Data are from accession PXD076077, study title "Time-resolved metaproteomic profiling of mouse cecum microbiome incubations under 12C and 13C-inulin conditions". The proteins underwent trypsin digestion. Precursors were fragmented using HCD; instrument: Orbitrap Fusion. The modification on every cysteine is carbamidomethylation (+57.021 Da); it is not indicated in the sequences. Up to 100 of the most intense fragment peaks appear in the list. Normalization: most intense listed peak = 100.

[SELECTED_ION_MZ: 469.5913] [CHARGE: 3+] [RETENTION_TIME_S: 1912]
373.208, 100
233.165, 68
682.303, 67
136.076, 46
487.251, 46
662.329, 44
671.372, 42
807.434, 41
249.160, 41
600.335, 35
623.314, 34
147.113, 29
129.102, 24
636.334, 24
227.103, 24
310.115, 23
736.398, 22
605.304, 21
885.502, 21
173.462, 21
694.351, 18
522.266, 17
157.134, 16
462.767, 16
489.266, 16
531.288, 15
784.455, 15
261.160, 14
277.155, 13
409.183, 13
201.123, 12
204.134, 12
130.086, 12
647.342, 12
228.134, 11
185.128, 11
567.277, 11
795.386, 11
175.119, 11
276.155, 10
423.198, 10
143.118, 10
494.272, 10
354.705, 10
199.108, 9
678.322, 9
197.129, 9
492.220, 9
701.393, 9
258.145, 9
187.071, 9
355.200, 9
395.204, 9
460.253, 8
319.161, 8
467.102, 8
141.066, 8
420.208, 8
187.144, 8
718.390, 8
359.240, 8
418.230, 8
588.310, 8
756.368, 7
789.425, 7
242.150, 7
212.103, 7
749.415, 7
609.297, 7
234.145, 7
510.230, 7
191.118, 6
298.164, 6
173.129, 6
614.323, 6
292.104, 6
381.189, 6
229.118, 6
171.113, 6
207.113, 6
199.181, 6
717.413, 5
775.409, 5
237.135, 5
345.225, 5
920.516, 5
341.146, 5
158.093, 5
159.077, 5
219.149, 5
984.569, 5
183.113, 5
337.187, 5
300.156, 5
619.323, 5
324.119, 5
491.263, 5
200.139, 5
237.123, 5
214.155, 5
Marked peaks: y1 +K 147.11, y2 +E 276.16, y3 +P 373.21, y4 +N 487.25, y5 +L 600.34, y6 +A 671.37, y7 +L 784.46, y8 +T 885.50, y9 +V 984.57, y12(2+) +GDH 647.34, b2 +LG 171.11, b4 +DH 423.20, b4(2+) 212.10, b5 +V 522.27, b6 +T 623.31, b7 +L 736.40, b8 +A 807.43, b9 +L 920.52, y1-18 129.10, y1-17 130.09, y3-18 355.20, b6-18 605.30, b7-18 718.39, b8-18 789.43, a2 143.12, a3 258.15, a4 395.20, a5 494.27, internal GDH 310.12, internal NPE 341.15, internal GDHV 409.18
Suggested sequence: LGDHVTLALNPEK (99%)
Chemical formula: C62H103N17O20 | Calculated mass: 1405.7565 Da | Share of listed intensity explained: 42% | Bond coverage: 11 of 12 | Neutral mass: 1405.752 Da